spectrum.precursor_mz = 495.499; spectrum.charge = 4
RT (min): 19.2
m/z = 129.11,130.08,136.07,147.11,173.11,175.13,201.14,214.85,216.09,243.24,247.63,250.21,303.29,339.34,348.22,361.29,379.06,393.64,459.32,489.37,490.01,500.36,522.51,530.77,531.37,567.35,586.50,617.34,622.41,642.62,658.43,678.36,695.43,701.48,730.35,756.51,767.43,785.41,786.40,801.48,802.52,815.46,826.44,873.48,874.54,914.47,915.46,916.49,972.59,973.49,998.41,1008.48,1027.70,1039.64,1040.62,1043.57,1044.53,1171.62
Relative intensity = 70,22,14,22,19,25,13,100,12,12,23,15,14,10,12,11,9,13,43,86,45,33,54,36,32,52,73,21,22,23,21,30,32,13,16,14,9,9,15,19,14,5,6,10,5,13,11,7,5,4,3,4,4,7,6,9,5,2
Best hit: SYREHIEQQIQTYQR
Match probability: 99%
Also possible: none close
PTMs: none
Matched intensity: 28%
Cleavages seen: 7 of 14
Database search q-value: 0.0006
Protein match: Exocyst complex component 7 (EXOC7, Q9UPT5)
Taxon: Homo sapiens
Ion assignments: y(1) at 175.13, y(2) at 303.29, y(4) at 567.35, y(5) at 695.43, y(5) 2+ at 348.22, b(6) at 786.40, b(6) 2+ at 393.64, b(8) at 1043.57, b(8) 2+ at 522.51, b(9) at 1171.62, b(9) 2+ at 586.50, y(5)-NH3 at 678.36, imm(Y) at 136.07, b(8) isotope at 1044.53

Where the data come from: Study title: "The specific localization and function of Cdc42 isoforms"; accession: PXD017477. In terms of species, the sample is from Homo sapiens. The sample: strain: HEK; material: cell lysate; extract: GFP-Trap immunoprecipitation, on-bead trypsin/LysC digest; time: 2 days after transfection. The proteins underwent trypsin digestion. Acquired on Orbitrap Fusion with HCD. Fragment m/z values are accurate only to about 0.5.